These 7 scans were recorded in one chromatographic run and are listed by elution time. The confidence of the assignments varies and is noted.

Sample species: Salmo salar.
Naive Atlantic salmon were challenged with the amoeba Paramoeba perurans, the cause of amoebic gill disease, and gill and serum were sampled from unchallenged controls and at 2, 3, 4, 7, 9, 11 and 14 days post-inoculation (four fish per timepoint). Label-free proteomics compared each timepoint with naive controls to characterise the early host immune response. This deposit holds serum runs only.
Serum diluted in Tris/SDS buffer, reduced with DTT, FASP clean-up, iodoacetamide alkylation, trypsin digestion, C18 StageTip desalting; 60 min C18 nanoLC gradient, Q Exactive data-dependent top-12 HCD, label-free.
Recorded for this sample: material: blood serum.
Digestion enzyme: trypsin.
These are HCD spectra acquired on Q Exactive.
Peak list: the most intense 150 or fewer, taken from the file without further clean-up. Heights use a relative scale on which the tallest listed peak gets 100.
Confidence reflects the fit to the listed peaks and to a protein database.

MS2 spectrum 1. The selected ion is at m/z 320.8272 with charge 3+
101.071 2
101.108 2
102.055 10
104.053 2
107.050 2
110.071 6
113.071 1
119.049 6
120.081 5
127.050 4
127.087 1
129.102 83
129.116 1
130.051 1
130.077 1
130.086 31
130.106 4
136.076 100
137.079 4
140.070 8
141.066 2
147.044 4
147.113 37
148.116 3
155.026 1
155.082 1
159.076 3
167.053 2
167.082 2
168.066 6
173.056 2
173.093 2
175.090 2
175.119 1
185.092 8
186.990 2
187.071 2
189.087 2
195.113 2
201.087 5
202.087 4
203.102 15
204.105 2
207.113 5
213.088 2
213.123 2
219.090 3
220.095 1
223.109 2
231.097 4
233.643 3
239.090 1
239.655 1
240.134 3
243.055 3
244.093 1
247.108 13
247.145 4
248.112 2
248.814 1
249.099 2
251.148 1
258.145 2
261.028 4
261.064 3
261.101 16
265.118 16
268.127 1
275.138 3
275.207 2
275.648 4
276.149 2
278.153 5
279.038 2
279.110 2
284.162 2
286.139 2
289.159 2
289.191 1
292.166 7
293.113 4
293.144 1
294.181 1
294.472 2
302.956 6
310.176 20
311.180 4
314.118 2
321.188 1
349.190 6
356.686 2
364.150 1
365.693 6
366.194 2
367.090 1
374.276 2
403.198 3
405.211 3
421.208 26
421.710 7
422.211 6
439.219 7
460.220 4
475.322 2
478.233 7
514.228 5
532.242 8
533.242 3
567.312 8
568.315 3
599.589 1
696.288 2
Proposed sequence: TEYKEYK (0.99)
Precursor error: -0.3 ppm; Bonds covered: 5 of 6; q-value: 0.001; Neutral mass: 959.460 Da; Specificity: one end was not made by the enzyme
Fragment ions:
y1: 147.113
y2: 310.176
y3: 439.219
y4: 567.312
y4^2: 284.162
y5^2: 365.693
b2: 231.097
y1-H2O: 129.102
y1-NH3: 130.086
y2-H2O: 292.166
y3-H2O: 421.208
y4-NH3^2: 275.648
y5-H2O^2: 356.686
b2-H2O: 213.088
a2: 203.102
internal KE-H2O: 240.134
internal KE: 258.145
internal EY-CO: 265.118
internal EY: 293.113
imm(K): 101.108
imm(E): 102.055
imm(Y): 136.076
imm(Y) iso1: 137.079
y1 iso1: 148.116
a2 iso1: 204.105
y4-NH3^2 iso1: 276.149
y2 iso1: 311.180
y5^2 iso1: 366.194
y3-H2O iso1: 422.211
y4 iso1: 568.315

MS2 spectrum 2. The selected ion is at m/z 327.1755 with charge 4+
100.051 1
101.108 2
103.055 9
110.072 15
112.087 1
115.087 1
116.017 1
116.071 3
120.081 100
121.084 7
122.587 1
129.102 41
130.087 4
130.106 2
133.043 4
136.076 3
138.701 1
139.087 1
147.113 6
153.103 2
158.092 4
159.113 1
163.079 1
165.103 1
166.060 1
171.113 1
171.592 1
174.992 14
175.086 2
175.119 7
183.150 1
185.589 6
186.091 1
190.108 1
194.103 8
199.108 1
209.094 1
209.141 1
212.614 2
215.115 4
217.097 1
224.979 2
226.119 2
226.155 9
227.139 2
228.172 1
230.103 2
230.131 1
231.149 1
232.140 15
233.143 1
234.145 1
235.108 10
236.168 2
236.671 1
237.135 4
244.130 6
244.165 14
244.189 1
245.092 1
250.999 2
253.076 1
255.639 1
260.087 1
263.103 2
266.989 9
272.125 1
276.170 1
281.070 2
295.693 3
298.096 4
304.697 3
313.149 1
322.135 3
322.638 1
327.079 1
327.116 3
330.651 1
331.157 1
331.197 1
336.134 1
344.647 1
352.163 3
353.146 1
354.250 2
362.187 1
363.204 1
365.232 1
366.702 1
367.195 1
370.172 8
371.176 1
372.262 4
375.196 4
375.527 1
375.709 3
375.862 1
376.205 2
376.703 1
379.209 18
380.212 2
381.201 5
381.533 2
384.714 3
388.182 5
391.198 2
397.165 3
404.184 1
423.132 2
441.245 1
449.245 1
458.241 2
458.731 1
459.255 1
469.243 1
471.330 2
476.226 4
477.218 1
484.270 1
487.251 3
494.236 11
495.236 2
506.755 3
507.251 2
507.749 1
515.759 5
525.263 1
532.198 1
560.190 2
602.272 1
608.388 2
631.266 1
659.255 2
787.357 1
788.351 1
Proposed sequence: FKDFC[Carbamidomethyl]HVKPK (0.98)
Precursor error: +2.2 ppm; Bonds covered: 8 of 9; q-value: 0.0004; Neutral mass: 1304.673 Da; Specificity: one end was not made by the enzyme
Fragment ions:
y1: 147.113
y2: 244.165
y2^2: 122.587
y3: 372.262
y4: 471.330
y4^2: 236.168
y5: 608.388
y5^2: 304.697
y6^2: 384.714
y7^2: 458.241
y8^2: 515.759
b2: 276.170
b3: 391.198
y1-H2O: 129.102
y1-NH3: 130.087
y2-H2O: 226.155
y2-NH3: 227.139
y3-H2O: 354.250
y6-NH3^2: 376.205
y8-H2O^2: 506.755
a3: 363.204
internal HVK: 365.232
internal C[Carbamidomethyl]HV: 397.165
internal DFC[Carbamidomethyl]: 423.132
internal C[Carbamidomethyl]HVK: 525.263
internal DFC[Carbamidomethyl]H: 560.190
imm(K): 101.108
imm(H): 110.072
imm(F): 120.081
imm(C(cam)): 133.043
imm(F) iso1: 121.084
y1-H2O iso1: 130.106
y6-NH3^2 iso1: 376.703

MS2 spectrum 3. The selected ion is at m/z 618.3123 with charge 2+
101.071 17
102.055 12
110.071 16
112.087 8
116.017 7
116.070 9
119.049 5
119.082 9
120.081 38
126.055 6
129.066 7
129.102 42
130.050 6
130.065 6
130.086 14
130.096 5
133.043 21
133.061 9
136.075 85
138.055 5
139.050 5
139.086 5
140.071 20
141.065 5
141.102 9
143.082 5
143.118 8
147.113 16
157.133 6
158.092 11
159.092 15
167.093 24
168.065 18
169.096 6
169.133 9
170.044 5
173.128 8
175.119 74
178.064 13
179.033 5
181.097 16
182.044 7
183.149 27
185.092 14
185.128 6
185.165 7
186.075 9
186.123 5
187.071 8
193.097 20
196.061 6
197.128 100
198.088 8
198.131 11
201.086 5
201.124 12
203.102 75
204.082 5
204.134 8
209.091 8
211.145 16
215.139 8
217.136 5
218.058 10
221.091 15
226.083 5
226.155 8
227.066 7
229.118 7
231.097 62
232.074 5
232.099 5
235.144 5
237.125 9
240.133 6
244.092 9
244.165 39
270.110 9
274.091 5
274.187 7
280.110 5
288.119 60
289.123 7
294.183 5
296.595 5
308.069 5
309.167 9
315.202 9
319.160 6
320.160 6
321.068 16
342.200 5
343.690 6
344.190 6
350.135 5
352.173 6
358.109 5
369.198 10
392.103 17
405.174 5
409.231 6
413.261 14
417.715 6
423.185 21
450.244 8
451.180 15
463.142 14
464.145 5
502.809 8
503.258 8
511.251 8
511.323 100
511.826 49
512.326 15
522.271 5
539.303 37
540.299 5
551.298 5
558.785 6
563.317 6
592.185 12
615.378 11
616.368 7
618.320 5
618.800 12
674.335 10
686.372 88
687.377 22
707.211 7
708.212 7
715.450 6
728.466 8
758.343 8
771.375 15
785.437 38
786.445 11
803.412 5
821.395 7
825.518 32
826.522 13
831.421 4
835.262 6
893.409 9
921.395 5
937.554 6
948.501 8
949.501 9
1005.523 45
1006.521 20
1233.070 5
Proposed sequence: TEGYVFGLH[Carbamidomethyl]R (0.90)
Precursor error: +0.5 ppm; Bonds covered: 7 of 9; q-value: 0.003; Neutral mass: 1234.610 Da
Fragment ions:
y1: 175.119
y2: 369.198
y4: 539.303
y5: 686.372
y5^2: 343.690
y6: 785.437
y7: 948.501
y8: 1005.523
b2: 231.097
b3: 288.119
b4: 451.180
y1-NH3: 158.092
y2-NH3: 352.173
y9-H2O^2: 558.785
b3-H2O: 270.110
a2: 203.102
a4: 423.185
internal GYV: 320.160
internal EGY: 350.135
imm(E): 102.055
imm(H): 110.071
imm(R-NH3): 112.087
imm(F): 120.081
imm(Y): 136.075
b2 iso1: 232.099
b3 iso1: 289.123
y5 iso1: 687.377
y6 iso1: 786.445
y7 iso1: 949.501
y8 iso1: 1006.521

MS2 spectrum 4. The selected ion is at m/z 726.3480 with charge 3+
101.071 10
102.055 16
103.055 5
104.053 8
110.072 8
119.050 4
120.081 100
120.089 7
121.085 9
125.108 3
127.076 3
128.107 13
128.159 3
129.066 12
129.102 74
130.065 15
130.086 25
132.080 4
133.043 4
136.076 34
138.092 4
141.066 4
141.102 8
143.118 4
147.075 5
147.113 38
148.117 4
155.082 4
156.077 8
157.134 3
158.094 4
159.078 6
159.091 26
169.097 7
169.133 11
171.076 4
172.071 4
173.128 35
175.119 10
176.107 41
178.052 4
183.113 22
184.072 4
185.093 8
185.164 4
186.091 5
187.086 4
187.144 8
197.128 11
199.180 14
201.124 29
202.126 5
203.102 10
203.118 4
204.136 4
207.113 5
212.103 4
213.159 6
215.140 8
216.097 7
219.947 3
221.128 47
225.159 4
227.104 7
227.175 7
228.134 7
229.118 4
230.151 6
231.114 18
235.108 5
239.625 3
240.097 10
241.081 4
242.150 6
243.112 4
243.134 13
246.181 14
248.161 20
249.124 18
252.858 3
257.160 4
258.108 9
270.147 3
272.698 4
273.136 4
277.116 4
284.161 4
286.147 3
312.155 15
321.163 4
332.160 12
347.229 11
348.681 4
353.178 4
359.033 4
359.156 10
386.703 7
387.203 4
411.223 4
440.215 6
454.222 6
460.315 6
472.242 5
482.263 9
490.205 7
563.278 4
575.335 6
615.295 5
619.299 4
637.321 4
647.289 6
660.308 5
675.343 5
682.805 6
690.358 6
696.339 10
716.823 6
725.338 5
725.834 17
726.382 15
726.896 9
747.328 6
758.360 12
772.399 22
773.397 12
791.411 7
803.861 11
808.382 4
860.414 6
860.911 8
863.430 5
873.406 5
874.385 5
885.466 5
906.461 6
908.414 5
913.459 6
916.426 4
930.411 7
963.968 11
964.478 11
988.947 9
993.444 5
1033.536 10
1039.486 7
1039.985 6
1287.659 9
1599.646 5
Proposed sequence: VTEQLIEAINNGDFEAYTK plus a sodium ion in place of a proton (+21.982 Da), site not determined (0.90)
Neutral mass: 2176.022 Da
Fragment ions:
y1: 147.113
y2: 248.161
y3: 411.223
y4: 482.263
y6: 758.360
y7: 873.406
y8: 930.411
y13^2: 747.328
y14^2: 803.861
y15^2: 860.414
y17^2: 988.947
y18^2: 1039.486
b2: 201.124
b8: 906.461
y1-H2O: 129.102
y1-NH3: 130.086
y2-H2O: 230.151
b2-H2O: 183.113
b3-H2O: 312.155
b4-H2O: 440.215
a2: 173.128
internal TEQ: 359.156
internal TEQL: 472.242
imm(Q): 101.071
imm(E): 102.055
imm(F): 120.081
imm(Y): 136.076
imm(F) iso1: 121.085
y1 iso1: 148.117
b2 iso1: 202.126
y15^2 iso1: 860.911
y18^2 iso1: 1039.985

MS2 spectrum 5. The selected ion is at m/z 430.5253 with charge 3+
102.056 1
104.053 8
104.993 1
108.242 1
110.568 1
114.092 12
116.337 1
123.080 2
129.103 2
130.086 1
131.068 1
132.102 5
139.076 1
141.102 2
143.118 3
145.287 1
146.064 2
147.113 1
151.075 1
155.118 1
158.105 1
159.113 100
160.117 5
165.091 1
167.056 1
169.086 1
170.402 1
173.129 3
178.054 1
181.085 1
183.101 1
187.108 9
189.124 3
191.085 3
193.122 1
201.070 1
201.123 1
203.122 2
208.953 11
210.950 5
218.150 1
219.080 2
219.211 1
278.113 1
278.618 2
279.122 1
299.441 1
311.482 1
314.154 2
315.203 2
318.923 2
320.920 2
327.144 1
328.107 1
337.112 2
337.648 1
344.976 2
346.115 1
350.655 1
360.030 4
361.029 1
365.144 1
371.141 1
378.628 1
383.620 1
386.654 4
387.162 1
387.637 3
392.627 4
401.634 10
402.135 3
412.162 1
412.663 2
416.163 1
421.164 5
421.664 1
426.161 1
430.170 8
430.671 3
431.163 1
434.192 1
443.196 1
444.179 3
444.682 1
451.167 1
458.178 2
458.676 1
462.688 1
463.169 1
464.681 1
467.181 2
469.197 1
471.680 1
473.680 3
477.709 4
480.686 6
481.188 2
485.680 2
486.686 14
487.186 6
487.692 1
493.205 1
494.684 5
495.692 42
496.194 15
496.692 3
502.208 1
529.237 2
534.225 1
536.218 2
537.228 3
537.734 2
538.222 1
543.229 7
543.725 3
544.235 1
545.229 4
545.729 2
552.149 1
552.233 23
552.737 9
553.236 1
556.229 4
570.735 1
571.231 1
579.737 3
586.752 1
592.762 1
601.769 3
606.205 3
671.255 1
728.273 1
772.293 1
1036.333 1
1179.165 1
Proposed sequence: SVMSLTDSELGL, carrying a calcium ion in place of two protons (+37.947 Da) at an undetermined site (0.75)
Neutral mass: 1288.554 Da
Fragment ions:
y1: 132.102
y2: 189.124
y4: 469.197
y5: 556.229
y6: 671.255
b2: 187.108
y1-H2O: 114.092
y5-H2O: 538.222
a2: 159.113
imm(M): 104.053
a2 iso1: 160.117

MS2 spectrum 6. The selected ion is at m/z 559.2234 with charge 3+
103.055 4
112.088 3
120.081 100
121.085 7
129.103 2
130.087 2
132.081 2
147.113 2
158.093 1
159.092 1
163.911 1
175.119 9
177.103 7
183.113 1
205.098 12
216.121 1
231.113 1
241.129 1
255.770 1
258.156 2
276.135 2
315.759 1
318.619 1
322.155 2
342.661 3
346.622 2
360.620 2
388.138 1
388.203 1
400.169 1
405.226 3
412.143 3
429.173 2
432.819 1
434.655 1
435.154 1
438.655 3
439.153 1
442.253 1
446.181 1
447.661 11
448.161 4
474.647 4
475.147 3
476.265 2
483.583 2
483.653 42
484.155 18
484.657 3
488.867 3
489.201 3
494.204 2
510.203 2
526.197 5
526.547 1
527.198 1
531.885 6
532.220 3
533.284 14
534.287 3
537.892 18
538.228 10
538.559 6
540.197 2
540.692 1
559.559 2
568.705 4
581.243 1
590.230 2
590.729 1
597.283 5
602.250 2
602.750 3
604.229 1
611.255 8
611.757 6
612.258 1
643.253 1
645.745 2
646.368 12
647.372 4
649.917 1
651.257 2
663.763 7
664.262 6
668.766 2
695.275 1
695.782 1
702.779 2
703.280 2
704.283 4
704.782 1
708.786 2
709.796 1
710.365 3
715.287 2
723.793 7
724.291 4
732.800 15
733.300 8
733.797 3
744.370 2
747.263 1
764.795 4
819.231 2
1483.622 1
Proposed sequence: FGADSFGMDLGAFM[Oxidation]R with a calcium ion in place of two protons (+37.947 Da) (unlocalised) (0.75)
Neutral mass: 1674.648 Da
Fragment ions:
y1: 175.119
y2: 322.155
y5: 597.283
y6: 710.365
y11^2: 643.253
y14^2: 764.795
y14^3: 510.203
b2: 205.098
b3: 276.135
y1-NH3: 158.093
y2-CH4SO: 258.156
y3-CH4SO: 405.226
y4-CH4SO: 476.265
y5-CH4SO: 533.284
y6-CH4SO: 646.368
y11-CH4SO^2: 611.255
y14-CH4SO^2: 732.800
a2: 177.103
parent-CH4SO^3: 537.892
imm(R-NH3): 112.088
imm(F): 120.081
imm(F) iso1: 121.085
y5-CH4SO iso1: 534.287
parent-CH4SO^3 iso1: 538.228
parent-CH4SO^3 iso2: 538.559
y11-CH4SO^2 iso1: 611.757
y11-CH4SO^2 iso2: 612.258
y6-CH4SO iso1: 647.372
y14-CH4SO^2 iso1: 733.300
y14-CH4SO^2 iso2: 733.797

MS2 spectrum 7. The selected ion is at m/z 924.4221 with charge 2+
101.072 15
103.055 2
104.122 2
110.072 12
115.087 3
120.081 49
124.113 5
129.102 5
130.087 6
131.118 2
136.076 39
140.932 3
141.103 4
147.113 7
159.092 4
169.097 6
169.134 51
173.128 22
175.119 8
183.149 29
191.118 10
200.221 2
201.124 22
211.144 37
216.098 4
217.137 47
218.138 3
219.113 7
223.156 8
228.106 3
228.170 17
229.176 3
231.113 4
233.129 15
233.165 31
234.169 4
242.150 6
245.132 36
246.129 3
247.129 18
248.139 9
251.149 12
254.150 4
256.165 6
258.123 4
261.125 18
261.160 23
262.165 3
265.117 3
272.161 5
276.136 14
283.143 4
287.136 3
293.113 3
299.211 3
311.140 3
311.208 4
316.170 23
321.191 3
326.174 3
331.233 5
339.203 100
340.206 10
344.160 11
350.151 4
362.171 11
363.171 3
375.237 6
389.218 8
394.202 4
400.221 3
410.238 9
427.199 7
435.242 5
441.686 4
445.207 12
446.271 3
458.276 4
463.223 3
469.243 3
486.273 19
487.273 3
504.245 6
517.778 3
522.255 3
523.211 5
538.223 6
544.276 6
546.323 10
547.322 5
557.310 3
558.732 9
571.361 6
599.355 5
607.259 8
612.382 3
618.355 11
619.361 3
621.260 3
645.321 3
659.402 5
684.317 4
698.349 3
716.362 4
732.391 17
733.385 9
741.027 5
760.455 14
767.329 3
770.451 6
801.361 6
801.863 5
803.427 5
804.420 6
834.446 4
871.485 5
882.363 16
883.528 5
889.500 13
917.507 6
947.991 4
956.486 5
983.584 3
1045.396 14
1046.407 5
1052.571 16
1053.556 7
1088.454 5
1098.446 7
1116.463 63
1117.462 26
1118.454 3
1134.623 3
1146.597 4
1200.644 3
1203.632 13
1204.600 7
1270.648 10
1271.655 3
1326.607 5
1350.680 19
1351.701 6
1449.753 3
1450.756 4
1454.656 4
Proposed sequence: HLGDDTQDYAPLQFLD (0.99)
Precursor error: -4.2 ppm; Bonds covered: 10 of 15; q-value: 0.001; Neutral mass: 1846.830 Da; Specificity: one end was not made by the enzyme
Fragment ions:
y2: 247.129
y3: 394.202
y4: 522.255
y6: 732.391
y7: 803.427
b2: 251.149
b5: 538.223
b7: 767.329
b8: 882.363
b8^2: 441.686
b9^2: 523.211
b10: 1116.463
b10^2: 558.732
b11^2: 607.259
b12: 1326.607
b13: 1454.656
b14^2: 801.361
y4-H2O: 504.245
b6-H2O: 621.260
b10-H2O: 1098.446
a2: 223.156
internal PLQ: 339.203
internal LQF: 389.218
internal APLQ: 410.238
internal PLQF: 486.273
internal PLQFL: 599.355
imm(Q): 101.072
imm(H): 110.072
imm(F): 120.081
imm(Y): 136.076
internal PLQ iso1: 340.206
internal PLQF iso1: 487.273
b14^2 iso1: 801.863
b10 iso1: 1117.462